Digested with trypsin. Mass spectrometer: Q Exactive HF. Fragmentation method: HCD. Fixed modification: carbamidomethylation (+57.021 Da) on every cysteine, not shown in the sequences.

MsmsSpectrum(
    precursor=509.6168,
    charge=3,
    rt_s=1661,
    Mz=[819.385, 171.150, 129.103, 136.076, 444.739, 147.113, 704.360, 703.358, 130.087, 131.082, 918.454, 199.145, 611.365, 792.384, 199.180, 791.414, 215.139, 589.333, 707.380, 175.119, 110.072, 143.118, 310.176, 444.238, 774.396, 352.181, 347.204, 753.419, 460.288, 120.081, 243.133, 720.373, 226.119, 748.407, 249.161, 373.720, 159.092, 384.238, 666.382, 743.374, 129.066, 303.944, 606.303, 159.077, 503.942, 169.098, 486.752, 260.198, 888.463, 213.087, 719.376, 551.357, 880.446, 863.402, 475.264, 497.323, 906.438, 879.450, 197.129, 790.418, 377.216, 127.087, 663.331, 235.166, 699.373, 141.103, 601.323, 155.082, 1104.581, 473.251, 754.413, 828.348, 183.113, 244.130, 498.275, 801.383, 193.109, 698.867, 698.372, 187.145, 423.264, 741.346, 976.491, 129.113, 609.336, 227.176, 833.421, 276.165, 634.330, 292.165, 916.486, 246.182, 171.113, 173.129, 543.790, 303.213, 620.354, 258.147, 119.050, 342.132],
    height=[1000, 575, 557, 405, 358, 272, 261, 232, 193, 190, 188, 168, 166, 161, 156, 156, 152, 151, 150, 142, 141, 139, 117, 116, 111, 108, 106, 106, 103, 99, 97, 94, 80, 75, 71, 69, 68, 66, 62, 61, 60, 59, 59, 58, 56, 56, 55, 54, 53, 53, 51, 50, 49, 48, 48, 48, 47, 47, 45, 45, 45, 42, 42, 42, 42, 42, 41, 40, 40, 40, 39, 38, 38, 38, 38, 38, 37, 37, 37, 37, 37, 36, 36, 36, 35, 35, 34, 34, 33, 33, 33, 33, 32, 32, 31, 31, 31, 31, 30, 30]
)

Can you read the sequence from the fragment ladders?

The precursor ion (m/z 509.6168, charge 3+) has a neutral mass of 1525.829 Da.

y ladder from the C-terminus, baseline water + proton = 19.018:
y1 147.113: +128.095 = K
y2 310.176: +163.063 = Y
y3 423.264: +113.088 = L/I
y4 551.357: +128.093 = K
y5 666.382: +115.025 = D
y6 753.419: +87.037 = S
y7 916.486: +163.067 = Y
Going from the last y ion to the whole peptide (MH+): 610.35 = unidentified residues

b ions in order from the N-terminus, measured from a proton (1.007):
b? 384.238: +383.231 = unidentified residues
b? 497.323: +113.085 = L/I
b? 611.365: +114.042 = N
b? 976.491: +365.126 = unidentified residues
b? 1104.581: +128.090 = K
Delta mass, final b ion to full peptide (MH+ minus water): 404.24 = unidentified residues

Putting the steps together: [383.231 Da]LNYSDKLYK. This is not a full sequence. Leu and Ile weigh the same, so both are written L.

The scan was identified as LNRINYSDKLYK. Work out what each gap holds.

- LNR: calculated 383.228, observed 383.231
Calculated mass 1525.825 Da; observed 1525.829 Da.

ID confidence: 99%
Peak assignments:
m/z 129.103: y1-H2O
m/z 136.076: Imm-Y
m/z 147.113: y1
m/z 130.087: y1-NH3
m/z 611.365: b5
m/z 707.380: y11²⁺
m/z 310.176: y2
m/z 753.419: y6
m/z 249.161: b4²⁺
m/z 384.238: b3
m/z 666.382: y5
m/z 503.942: p-NH3³⁺
m/z 551.357: y4
m/z 497.323: b4
m/z 377.216: y6²⁺
m/z 699.373: y11-NH3²⁺ 13C
m/z 1104.581: b9
m/z 698.867: y11-NH3²⁺
m/z 698.372: y11-H2O²⁺
m/z 423.264: y3
m/z 976.491: b8
m/z 129.113: Imm-R
m/z 609.336: b10²⁺
m/z 292.165: y2-H2O
m/z 916.486: y7
m/z 543.790: b9-H2O²⁺
Probable co-eluting peptide: VVDDELATR/2 at m/z 509.27, with y1 175.119, b2 199.145, y3 347.204, y4 460.288, y5 589.333, y6 704.360, y7 819.385, y8 918.454